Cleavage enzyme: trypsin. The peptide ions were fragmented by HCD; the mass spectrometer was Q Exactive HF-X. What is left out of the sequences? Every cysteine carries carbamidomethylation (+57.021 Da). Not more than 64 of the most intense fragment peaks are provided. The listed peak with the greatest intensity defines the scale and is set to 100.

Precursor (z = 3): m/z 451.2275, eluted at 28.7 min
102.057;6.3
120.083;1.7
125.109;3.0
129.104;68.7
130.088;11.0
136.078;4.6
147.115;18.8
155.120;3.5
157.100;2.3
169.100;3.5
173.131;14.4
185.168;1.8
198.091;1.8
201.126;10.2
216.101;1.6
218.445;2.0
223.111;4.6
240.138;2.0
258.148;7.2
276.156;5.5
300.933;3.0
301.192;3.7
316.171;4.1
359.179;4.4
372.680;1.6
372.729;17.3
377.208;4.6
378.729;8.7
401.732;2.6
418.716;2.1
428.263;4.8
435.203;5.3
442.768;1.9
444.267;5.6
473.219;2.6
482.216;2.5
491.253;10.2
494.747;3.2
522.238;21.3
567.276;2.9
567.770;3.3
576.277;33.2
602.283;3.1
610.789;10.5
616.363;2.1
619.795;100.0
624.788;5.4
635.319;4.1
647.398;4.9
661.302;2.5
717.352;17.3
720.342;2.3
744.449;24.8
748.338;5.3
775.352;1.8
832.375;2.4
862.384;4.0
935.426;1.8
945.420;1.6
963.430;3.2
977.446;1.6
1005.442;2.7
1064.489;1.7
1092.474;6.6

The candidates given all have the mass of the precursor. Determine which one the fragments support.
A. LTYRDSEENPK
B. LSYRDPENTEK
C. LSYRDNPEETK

Option: B; peptide: LSYRDPENTEK.

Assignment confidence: 99%
Fragment annotation:
619.795: y10++
129.104: y1-H2O+
576.277: y9++
522.238: int SYRD
147.115: y1+
717.352: y6+
173.131: a2+
130.088: y1-NH3+
610.789: y10-H2O++
201.126: b2+
491.253: y4+
258.148: y2-H2O+
102.057: E immonium
276.156: y2+
435.203: int YRD
377.208: y3+
136.078: Y immonium
359.179: y6++
635.319: b5+
567.770: y9-NH3++
494.747: y8++
602.283: y5-H2O+
567.276: y9-H2O++
832.375: y7+
198.091: int NT-H2O
216.101: int NT